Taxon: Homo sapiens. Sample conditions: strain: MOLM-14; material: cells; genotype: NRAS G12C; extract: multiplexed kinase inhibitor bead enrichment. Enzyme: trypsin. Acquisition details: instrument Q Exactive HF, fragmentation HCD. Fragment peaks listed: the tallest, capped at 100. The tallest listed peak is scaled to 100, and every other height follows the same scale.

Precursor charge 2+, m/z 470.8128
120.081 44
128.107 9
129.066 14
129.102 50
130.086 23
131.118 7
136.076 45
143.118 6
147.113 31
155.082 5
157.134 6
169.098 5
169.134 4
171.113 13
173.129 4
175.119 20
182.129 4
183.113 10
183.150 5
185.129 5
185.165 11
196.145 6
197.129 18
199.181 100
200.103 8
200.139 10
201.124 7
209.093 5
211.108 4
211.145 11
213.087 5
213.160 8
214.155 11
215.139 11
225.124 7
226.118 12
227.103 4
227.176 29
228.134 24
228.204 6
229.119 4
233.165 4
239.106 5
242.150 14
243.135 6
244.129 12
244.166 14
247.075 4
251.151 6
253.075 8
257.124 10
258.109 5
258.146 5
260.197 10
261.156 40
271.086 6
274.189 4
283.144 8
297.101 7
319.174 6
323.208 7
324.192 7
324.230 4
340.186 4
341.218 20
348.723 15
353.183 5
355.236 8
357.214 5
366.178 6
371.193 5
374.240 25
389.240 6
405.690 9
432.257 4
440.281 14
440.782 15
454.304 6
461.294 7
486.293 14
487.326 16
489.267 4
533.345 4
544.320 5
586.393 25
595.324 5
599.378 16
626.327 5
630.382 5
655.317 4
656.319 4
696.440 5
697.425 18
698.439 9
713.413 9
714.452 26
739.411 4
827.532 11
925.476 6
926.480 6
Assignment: LLQVILNK (prob. 0.99)
Theoretical neutral mass: 939.6117 Da; Intensity explained: 40%; Measured neutral mass: 939.611 Da; Termini: one end was not made by the enzyme; Order not fixed by the main ion series: none
Fragment ions: 129.102 y1-18, 130.086 y1-17, 147.113 y1, 199.181 a2, 227.176 b2, 244.129 y2-17, 244.166 y4^2, 261.156 y2, 341.218 LQV internal, 355.236 b3, 357.214 y3-17, 374.240 y3, 454.304 b4, 487.326 y4, 586.393 y5, 697.425 y6-17, 714.452 y6, 827.532 y7